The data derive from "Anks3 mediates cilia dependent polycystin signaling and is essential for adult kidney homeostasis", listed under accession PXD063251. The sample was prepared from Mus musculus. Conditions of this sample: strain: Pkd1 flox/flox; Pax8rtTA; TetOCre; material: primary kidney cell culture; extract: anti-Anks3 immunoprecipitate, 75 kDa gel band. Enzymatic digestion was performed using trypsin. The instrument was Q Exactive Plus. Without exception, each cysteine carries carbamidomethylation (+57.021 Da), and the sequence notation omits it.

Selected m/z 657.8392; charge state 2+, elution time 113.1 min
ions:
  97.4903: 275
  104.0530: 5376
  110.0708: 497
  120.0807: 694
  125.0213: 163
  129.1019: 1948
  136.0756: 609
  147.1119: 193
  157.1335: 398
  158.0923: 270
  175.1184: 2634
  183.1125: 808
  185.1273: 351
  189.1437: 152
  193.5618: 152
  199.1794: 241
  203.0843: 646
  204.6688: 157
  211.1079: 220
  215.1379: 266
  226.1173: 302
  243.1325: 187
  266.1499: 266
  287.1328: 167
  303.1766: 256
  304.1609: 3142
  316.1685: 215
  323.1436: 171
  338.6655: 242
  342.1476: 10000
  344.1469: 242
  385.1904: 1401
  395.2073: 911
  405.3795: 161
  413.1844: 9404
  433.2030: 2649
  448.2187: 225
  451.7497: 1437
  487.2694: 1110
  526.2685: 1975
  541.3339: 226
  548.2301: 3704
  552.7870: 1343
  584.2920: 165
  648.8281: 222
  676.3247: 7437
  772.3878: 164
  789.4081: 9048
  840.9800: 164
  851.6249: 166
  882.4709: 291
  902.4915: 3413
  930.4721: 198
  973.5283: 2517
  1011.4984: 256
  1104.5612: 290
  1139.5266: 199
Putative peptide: [Gln->pyro-Glu]-QVMALLKDEER [very strong]
Monoisotopic mass: 1313.6649 Da; Explained intensity: 89%; Bonds covered: 9 of 10; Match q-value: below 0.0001; Source protein: Epsin-3 (Epn3, Q91W69); Residues whose order the peaks leave open: Q1-V2
Peaks accounted for:
175.1184,y(1)
304.1609,y(2)
433.2030,y(3)
548.2301,y(4)
676.3247,y(5)
338.6655,y(5)^2
789.4081,y(6)
395.2073,y(6)^2
902.4915,y(7)
451.7497,y(7)^2
973.5283,y(8)
487.2694,y(8)^2
1104.5612,y(9)
552.7870,y(9)^2
211.1079,b(2)
342.1476,b(3)
413.1844,b(4)
526.2685,b(5)
882.4709,b(8)
158.0923,y(1)-NH3
287.1328,y(2)-NH3
772.3878,y(6)-NH3
183.1125,a(2)
385.1904,a(4)
648.8281,precursor-H2O^2
157.1335,int AL-CO
185.1273,int AL
203.0843,int MA
316.1685,int MAL
104.0530,immonium M